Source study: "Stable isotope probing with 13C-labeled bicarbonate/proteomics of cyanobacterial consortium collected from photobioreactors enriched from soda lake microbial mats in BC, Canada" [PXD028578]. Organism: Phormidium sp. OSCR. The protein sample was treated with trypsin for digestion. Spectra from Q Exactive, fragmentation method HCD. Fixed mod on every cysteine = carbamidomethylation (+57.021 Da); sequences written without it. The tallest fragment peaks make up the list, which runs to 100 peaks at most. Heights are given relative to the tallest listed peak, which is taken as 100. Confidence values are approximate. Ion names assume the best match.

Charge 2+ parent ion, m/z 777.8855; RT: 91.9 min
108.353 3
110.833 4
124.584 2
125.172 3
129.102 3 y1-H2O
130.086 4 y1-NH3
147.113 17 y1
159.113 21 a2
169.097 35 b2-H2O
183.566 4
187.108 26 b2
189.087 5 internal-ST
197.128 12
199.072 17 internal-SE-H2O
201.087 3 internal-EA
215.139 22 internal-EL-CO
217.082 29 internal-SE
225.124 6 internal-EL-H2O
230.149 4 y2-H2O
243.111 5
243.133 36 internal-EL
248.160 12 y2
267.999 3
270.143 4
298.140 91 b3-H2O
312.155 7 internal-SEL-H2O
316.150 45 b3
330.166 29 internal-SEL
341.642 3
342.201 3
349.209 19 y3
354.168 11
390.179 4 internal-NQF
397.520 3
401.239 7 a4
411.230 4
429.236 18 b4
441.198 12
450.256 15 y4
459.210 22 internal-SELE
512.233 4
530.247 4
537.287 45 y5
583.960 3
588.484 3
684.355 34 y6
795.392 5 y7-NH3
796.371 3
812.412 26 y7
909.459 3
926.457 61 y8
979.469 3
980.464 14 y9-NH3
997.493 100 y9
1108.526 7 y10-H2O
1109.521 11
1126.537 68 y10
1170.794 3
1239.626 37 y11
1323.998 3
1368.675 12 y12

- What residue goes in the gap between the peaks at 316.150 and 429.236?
  For a gap of 113.086, the match is leucine or isoleucine (L/I), with residue mass 113.084.

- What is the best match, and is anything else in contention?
  VSELEANQFSTTTK (firm)

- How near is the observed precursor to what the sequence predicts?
  The calculated m/z comes out at 777.8859, for an error of -0.6 ppm.

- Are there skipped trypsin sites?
  None.

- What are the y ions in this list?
  y1, y2, y3, y4, y5, y6, y7, y8, y9, y10, y11 and y12.

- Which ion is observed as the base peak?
  m/z 997.493 = y9; the last 9 residues (ANQFSTTTK), charge 1+.